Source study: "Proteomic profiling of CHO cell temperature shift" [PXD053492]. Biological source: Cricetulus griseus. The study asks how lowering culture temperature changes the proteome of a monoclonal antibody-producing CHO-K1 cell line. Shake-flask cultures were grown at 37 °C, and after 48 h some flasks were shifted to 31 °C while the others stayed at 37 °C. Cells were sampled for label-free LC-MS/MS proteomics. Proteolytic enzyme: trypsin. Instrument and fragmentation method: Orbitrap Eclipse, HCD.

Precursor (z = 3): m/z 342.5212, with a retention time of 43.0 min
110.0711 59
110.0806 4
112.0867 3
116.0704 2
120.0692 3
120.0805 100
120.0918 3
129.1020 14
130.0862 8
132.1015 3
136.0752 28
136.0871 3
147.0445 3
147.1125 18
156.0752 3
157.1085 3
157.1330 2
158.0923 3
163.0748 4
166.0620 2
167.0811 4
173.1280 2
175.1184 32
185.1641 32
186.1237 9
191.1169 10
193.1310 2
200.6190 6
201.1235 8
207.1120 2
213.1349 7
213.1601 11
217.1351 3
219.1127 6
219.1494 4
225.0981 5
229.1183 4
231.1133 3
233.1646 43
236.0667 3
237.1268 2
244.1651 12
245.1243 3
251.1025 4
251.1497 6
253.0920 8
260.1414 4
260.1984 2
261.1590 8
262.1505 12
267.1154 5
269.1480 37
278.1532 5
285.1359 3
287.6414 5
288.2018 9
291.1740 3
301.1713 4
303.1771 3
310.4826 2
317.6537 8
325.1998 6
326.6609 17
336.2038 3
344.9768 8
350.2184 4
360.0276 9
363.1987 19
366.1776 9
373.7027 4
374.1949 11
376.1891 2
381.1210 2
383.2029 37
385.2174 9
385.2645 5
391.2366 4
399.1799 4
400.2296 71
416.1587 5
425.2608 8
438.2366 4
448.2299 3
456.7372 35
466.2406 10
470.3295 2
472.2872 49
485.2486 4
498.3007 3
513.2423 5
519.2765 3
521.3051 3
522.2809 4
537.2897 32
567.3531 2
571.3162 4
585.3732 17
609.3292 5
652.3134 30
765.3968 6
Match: LFLDHPQR
Reliability: confident
Elemental formula: C47H72N14O12
Error: -3.5 ppm
Share of listed intensity explained: 55%
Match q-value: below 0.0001
Order not fixed by the main ion series: none
Marked peaks: imm. H (110.0711), imm. R-NH3 (112.0867), imm. F (120.0805), y1-H2O (157.1085), y1-NH3 (158.0923), y1 (175.1184), y3++ (200.6190), int LD-CO (201.1235), int DH-CO (225.0981), int LD (229.1183), a2 (233.1646), int DH (253.0920), b2 (261.1590), y4++ (269.1480), y2 (303.1771), y5-H2O++ (317.6537), y5++ (326.6609), int LDH (366.1776), y6-H2O++ (374.1949), int FLD (376.1891), y6++ (383.2029), y3 (400.2296), y7++ (456.7372), int FLDH (513.2423), y4-H2O (519.2765), y4 (537.2897), y5 (652.3134), y6 (765.3968)